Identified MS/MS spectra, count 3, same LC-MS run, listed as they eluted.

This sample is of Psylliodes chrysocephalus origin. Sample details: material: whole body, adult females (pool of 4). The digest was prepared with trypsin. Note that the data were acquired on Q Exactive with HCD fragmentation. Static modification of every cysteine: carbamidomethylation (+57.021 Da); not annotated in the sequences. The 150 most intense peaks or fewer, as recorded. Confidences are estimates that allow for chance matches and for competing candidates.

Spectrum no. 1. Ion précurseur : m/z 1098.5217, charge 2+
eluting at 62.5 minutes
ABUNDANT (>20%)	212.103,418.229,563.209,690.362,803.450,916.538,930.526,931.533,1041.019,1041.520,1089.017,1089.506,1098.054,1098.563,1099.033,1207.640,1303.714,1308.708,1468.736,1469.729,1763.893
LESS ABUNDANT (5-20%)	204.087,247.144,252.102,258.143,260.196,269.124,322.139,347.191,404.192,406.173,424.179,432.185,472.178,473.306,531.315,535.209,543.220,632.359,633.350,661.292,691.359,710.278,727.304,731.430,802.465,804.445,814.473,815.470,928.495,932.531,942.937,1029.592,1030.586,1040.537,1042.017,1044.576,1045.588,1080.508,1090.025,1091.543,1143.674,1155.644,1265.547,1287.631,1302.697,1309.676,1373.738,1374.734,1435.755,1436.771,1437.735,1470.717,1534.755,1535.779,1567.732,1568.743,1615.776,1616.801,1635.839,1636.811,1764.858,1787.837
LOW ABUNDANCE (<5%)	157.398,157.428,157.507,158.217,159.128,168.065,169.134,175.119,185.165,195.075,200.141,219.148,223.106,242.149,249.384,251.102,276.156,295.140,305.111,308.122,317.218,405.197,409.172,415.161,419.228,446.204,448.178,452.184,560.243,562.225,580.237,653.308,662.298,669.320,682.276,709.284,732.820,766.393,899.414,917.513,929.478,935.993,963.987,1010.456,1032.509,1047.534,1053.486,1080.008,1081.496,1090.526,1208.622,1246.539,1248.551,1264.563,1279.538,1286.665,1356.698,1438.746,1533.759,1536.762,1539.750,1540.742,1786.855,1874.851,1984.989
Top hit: TGYSGNFCTYQLLGCGGVLK selected as M+1
Chance of being right: 99%
Fragment assignments: [(260.196, "y2"), (473.306, "y5"), (633.350, "y6"), (690.362, "y7"), (803.450, "y8"), (916.538, "y9"), (1044.576, "y10"), (1207.640, "y11"), (1308.708, "y12"), (1468.736, "y13"), (1615.776, "y14"), (1786.855, "y16"), (322.139, "b3"), (409.172, "b4"), (580.237, "b6"), (727.304, "b7"), (1010.456, "y18-17(2+)"), (448.178, "b5-18"), (562.225, "b6-18"), (563.209, "b6-17"), (709.284, "b7-18"), (710.278, "b7-17"), (1089.017, "parent-18(2+)"), (308.122, "int GYS"), (406.173, "int SGNF"), (1045.588, "y10 M+1"), (1469.729, "y13 M+1")]

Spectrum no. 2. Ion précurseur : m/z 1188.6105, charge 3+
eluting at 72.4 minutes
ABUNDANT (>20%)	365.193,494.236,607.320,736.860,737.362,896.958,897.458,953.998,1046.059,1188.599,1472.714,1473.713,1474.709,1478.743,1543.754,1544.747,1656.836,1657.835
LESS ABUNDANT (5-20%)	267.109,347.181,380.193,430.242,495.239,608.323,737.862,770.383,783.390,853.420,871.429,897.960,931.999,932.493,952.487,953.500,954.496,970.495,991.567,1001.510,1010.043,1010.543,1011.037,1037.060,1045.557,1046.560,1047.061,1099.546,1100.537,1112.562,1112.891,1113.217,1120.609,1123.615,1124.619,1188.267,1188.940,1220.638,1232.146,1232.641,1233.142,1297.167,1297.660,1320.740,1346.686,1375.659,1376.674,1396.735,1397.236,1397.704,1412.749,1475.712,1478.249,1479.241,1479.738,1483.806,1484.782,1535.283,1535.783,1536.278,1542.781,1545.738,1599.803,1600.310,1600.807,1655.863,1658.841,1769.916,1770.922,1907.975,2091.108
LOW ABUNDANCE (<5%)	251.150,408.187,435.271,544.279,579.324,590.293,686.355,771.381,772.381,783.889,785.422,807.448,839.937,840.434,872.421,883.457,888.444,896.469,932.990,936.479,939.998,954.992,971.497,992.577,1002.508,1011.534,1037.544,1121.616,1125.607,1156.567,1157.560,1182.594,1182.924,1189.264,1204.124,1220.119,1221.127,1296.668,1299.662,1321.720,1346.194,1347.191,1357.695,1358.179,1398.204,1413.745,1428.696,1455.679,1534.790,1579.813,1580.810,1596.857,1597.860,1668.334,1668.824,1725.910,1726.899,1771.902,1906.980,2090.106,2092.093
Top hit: NIHEIYTVEGPAAFLHILAPPYNSEVAANPSAR selected as M+2
Chance of being right: 99%
Fragment assignments: [(430.242, "y4"), (544.279, "y5"), (686.355, "y7"), (785.422, "y8"), (1001.510, "y10"), (1375.659, "y13"), (1472.714, "y14"), (736.860, "y14(2+)"), (1543.754, "y15"), (1656.836, "y16"), (1769.916, "y17"), (1906.980, "y18"), (953.998, "y18(2+)"), (1010.543, "y19(2+)"), (1232.146, "y24(2+)"), (1296.668, "y25(2+)"), (1346.194, "y26(2+)"), (1396.735, "y27(2+)"), (1478.249, "y28(2+)"), (1534.790, "y29(2+)"), (365.193, "b3"), (494.236, "b4"), (607.320, "b5"), (770.383, "b6"), (871.429, "b7"), (970.495, "b8"), (1099.546, "b9"), (1156.567, "b10"), (1542.781, "b14"), (1655.863, "b15"), (896.958, "b16(2+)"), (953.500, "b17(2+)"), (1010.043, "b18(2+)"), (2090.106, "b19"), (1045.557, "b19(2+)"), (896.469, "y9-18"), (1455.679, "y14-17"), (347.181, "b3-18"), (590.293, "b5-17"), (853.420, "b7-18"), (952.487, "b8-18"), (888.444, "b16-17(2+)"), (1037.060, "b19-17(2+)"), (579.324, "a5"), (251.150, "int IH"), (267.109, "int HE"), (380.193, "int IHE"), (435.271, "int HILA"), (495.239, "b4 M+1"), (608.323, "b5 M+1"), (737.362, "y14(2+) M+1"), (737.862, "y14(2+) M+2"), (771.381, "b6 M+1"), (772.381, "b6 M+2"), (897.458, "b16(2+) M+1"), (897.960, "b16(2+) M+2"), (954.496, "y18(2+) M+1"), (954.992, "y18(2+) M+2"), (971.497, "b8 M+1"), (1002.508, "y10 M+1"), (1011.037, "y19(2+) M+1"), (1011.534, "y19(2+) M+2"), (1046.059, "b19(2+) M+1"), (1046.560, "b19(2+) M+2"), (1047.061, "b19(2+) M+3"), (1232.641, "y24(2+) M+1"), (1233.142, "y24(2+) M+2"), (1297.167, "y25(2+) M+1"), (1297.660, "y25(2+) M+2"), (1346.686, "y26(2+) M+1"), (1347.191, "y26(2+) M+2"), (1376.674, "y13 M+1"), (1397.236, "y27(2+) M+1"), (1473.713, "y14 M+1"), (1474.709, "y14 M+2"), (1475.712, "y14 M+3"), (1478.743, "y28(2+) M+1"), (1479.241, "y28(2+) M+2"), (1479.738, "y28(2+) M+3"), (1535.283, "y29(2+) M+1"), (1535.783, "y29(2+) M+2"), (1536.278, "y29(2+) M+3"), (1544.747, "y15 M+1"), (1545.738, "y15 M+2"), (1657.835, "y16 M+1"), (1658.841, "y16 M+2"), (1770.922, "y17 M+1"), (1907.975, "y18 M+1"), (2091.108, "b19 M+1")]

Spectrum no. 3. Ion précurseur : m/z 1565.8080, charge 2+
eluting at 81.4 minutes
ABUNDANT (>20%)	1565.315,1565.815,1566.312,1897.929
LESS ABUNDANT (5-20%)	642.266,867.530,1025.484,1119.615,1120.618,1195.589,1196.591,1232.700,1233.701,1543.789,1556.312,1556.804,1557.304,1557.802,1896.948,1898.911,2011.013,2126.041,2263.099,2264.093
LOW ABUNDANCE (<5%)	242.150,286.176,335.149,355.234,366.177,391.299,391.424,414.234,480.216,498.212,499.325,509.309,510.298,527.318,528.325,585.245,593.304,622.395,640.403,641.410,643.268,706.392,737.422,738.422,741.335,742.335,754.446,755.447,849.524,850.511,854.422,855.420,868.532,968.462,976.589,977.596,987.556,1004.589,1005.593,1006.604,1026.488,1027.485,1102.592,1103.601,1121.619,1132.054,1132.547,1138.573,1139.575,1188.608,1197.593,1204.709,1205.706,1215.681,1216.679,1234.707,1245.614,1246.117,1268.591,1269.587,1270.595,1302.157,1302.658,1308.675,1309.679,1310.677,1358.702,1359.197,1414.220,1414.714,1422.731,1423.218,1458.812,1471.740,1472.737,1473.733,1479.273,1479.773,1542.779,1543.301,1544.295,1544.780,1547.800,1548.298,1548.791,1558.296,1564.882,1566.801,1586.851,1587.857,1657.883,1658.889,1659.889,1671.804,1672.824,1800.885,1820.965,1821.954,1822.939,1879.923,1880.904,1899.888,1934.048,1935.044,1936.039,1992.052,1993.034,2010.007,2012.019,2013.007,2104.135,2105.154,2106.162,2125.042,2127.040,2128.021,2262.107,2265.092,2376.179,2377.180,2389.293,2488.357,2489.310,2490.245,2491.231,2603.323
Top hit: TAIQLLNLHDLPQ(deam)EAYLGIGNLVGSYCR selected as M+1
Chance of being right: 90%
Fragment assignments: [(335.149, "y2"), (498.212, "y3"), (585.245, "y4"), (642.266, "y5"), (741.335, "y6"), (854.422, "y7"), (968.462, "y8"), (1025.484, "y9"), (1138.573, "y10"), (1195.589, "y11"), (1308.675, "y12"), (1471.740, "y13"), (1542.779, "y14"), (1671.804, "y15"), (1800.885, "y16"), (1897.929, "y17"), (2011.013, "y18"), (2126.041, "y19"), (2263.099, "y20"), (1132.054, "y20(2+)"), (2376.179, "y21"), (1188.608, "y21(2+)"), (2490.245, "y22"), (1245.614, "y22(2+)"), (2603.323, "y23"), (1302.157, "y23(2+)"), (1358.702, "y24(2+)"), (1422.731, "y25(2+)"), (1479.273, "y26(2+)"), (286.176, "b3"), (414.234, "b4"), (527.318, "b5"), (640.403, "b6"), (754.446, "b7"), (867.530, "b8"), (1004.589, "b9"), (1119.615, "b10"), (1232.700, "b11"), (1458.812, "b13"), (1587.857, "b14"), (1658.889, "b15"), (1821.954, "b16"), (1935.044, "b17"), (1992.052, "b18"), (2105.154, "b19"), (2389.293, "b22"), (2488.357, "b23"), (1879.923, "y17-18"), (1414.220, "y25-17(2+)"), (509.309, "b5-18"), (510.298, "b5-17"), (622.395, "b6-18"), (737.422, "b7-17"), (849.524, "b8-18"), (850.511, "b8-17"), (987.556, "b9-17"), (1102.592, "b10-17"), (1215.681, "b11-17"), (499.325, "a5"), (1204.709, "a11"), (1556.312, "parent-18(2+)"), (1556.804, "parent-17(2+)"), (1565.315, "parent(2+)"), (242.150, "int IQ"), (355.234, "int IQL"), (366.177, "int LHD"), (528.325, "b5 M+1"), (641.410, "b6 M+1"), (643.268, "y5 M+1"), (738.422, "b7-17 M+1"), (742.335, "y6 M+1"), (755.447, "b7 M+1"), (855.420, "y7 M+1"), (868.532, "b8 M+1"), (1005.593, "b9 M+1"), (1006.604, "b9 M+2"), (1026.488, "y9 M+1"), (1027.485, "y9 M+2"), (1103.601, "b10-17 M+1"), (1120.618, "b10 M+1"), (1121.619, "b10 M+2"), (1132.547, "y20(2+) M+1"), (1139.575, "y10 M+1"), (1196.591, "y11 M+1"), (1197.593, "y11 M+2"), (1205.706, "a11 M+1"), (1216.679, "b11-17 M+1"), (1233.701, "b11 M+1"), (1234.707, "b11 M+2"), (1246.117, "y22(2+) M+1"), (1302.658, "y23(2+) M+1"), (1309.679, "y12 M+1"), (1310.677, "y12 M+2"), (1359.197, "y24(2+) M+1"), (1414.714, "y25-17(2+) M+1"), (1472.737, "y13 M+1"), (1473.733, "y13 M+2"), (1479.773, "y26(2+) M+1"), (1543.789, "y14 M+1"), (1544.780, "y14 M+2"), (1557.304, "parent-17(2+) M+1"), (1557.802, "parent-17(2+) M+2"), (1558.296, "parent-17(2+) M+3"), (1565.815, "parent(2+) M+1"), (1566.312, "parent(2+) M+2"), (1566.801, "parent(2+) M+3"), (1659.889, "b15 M+1"), (1936.039, "b17 M+1"), (2012.019, "y18 M+1"), (2013.007, "y18 M+2"), (2106.162, "b19 M+1"), (2127.040, "y19 M+1"), (2264.093, "y20 M+1"), (2265.092, "y20 M+2"), (2377.180, "y21 M+1"), (2491.231, "y22 M+1")]